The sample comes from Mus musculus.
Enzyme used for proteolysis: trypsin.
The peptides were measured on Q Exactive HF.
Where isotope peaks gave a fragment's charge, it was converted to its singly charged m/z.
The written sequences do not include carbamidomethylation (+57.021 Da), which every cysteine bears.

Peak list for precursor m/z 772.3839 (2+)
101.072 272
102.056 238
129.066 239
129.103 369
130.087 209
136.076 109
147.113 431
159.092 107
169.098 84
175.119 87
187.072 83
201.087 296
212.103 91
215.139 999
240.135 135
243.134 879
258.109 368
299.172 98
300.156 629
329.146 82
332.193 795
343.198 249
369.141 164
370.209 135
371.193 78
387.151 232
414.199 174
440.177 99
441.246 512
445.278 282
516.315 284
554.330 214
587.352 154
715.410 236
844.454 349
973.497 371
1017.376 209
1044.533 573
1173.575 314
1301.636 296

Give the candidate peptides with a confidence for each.
LEGAEAEEQAALGQK (confidence 99%)

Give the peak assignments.
101.072: Q immonium
102.056: E immonium
129.066: int(GA)
129.103: y1-H2O
130.087: y1-NH3
147.113: y1
187.072: int(EG)
201.087: int(AE)
215.139: a2
243.134: b2
258.109: int(EQ)
299.172: int(LGQ)
300.156: b3
329.146: int(EQA)
332.193: y3
343.198: a4
369.141: int(EEQ-H2O)
370.209: int(ALGQ)
371.193: b4
387.151: int(EEQ)
445.278: y4
516.315: y5
587.352: y6
715.410: y7
844.454: y8
973.497: y9
1044.533: y10
1173.575: y11
1301.636: y13

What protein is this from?
Lysine-rich nucleolar protein 1 (Knop1, Q9Z2Q2), residues 191 to 205.

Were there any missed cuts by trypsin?
No missed cleavages.